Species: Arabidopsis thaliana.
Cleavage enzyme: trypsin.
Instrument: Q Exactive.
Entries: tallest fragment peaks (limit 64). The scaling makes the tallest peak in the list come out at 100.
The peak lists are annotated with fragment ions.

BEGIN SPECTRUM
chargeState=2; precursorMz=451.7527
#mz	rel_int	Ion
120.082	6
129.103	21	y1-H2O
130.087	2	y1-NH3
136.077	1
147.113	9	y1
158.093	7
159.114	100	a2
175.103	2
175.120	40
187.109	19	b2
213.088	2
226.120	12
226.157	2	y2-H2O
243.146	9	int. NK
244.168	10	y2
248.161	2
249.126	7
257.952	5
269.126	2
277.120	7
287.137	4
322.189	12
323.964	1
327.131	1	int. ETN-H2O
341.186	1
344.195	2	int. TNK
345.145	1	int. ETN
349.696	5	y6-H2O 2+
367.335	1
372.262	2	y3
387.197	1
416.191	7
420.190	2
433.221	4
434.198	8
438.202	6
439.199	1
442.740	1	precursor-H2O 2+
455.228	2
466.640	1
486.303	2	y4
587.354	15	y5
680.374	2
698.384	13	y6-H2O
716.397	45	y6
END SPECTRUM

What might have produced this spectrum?
SVETNKPK [0.99]

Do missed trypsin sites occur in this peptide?
There are none.

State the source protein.
Large ribosomal subunit protein uL1c (RPL1, Q9LY66), residues 303 to 310; number of other genes with the same peptide: 2.

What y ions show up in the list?
y1, y2, y3, y4, y5 and y6.

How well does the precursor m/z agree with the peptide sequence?
The theoretical m/z is 451.7507, which gives an error of +4.4 ppm.